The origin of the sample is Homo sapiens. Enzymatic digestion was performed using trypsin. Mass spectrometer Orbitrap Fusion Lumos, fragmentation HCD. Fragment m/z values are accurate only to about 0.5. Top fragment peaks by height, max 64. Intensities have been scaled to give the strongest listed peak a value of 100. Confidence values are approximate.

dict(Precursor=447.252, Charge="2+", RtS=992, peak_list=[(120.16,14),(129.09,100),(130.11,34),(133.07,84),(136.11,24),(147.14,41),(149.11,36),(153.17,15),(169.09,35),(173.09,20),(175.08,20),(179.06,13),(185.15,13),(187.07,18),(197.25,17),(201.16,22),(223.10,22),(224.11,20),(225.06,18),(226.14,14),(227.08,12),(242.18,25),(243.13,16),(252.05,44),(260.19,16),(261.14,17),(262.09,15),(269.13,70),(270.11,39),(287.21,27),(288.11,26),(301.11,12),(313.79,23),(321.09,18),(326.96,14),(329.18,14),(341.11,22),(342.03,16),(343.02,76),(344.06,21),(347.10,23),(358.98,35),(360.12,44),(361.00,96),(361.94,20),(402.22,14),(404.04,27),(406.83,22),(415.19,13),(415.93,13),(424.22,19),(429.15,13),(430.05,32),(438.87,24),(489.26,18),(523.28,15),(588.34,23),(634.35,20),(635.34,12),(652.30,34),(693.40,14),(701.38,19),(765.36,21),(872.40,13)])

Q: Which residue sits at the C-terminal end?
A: Lysine (K)

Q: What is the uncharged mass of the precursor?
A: With 1.00728 as the proton mass, (m/z − 1.00728) × 2 = 892.489 Da.

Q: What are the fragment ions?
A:
* 147.14 = y1 +K
* 260.19 = y2 +L
* 402.22 = y4 +AA
* 652.30 = y6 +CM(ox)
* 765.36 = y7 +L
* 242.18 = b2 +KL
* 634.35 = b6
* 129.09 = y1-H2O

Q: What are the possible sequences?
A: KLCM(ox)AALK (0.98)

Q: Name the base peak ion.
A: Identity of m/z 129.09: y1-H2O - the last residue (K), charge 1+ after loss of water.

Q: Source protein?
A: Vitamin D-binding protein (GC, P02774), residues 120 to 127; number of other genes with the same peptide: 1.

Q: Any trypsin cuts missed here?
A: 1, after K1.